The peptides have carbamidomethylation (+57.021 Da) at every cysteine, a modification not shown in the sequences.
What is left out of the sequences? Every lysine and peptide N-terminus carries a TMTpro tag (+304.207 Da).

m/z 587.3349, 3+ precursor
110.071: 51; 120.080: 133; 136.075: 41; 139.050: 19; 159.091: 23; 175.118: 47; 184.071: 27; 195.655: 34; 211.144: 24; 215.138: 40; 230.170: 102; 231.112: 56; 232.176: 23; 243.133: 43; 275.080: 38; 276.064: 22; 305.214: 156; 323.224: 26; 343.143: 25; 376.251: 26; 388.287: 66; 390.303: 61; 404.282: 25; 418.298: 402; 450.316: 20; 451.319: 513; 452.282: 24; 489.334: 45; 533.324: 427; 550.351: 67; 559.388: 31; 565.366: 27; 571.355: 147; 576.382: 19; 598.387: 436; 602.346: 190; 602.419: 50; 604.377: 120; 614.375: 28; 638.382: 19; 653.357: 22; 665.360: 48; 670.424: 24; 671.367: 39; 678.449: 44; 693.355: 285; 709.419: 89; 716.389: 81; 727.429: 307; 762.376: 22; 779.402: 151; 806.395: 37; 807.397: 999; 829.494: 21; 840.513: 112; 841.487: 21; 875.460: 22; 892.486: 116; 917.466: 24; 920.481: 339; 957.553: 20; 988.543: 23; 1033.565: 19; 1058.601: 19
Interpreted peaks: 120.080 [immonium F]; 215.138 [int. LE-CO]; 243.133 [int. LE]; 275.080 [int. CN]; 276.064 [int. DC]; 305.214 [cleaved tag]; 390.303 [a1]; 418.298 [b1]; 451.319 [y1]; 533.324 [b2]; 598.387 [y2]; 665.360 [a3]; 693.355 [b3]; 709.419 [y3-H2O]; 727.429 [y3]; 779.402 [a4]; 807.397 [b4]; 840.513 [y4]; 892.486 [a5]; 920.481 [b5]; 1033.565 [b6]
Peptide candidates:
  IDCNLLEFK	0.99
Mass error: -0.4 ppm; Explained intensity: 72%; Organism: Mus musculus; Precursor neutral mass: 1758.983 Da

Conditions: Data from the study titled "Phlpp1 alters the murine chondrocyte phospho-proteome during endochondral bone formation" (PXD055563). The sample material stems from Mus musculus. Experimental condition: material: chondrocytes; extract: total protein (unenriched); fraction: 09. Digestion protease: trypsin. Measured on Orbitrap Fusion Lumos.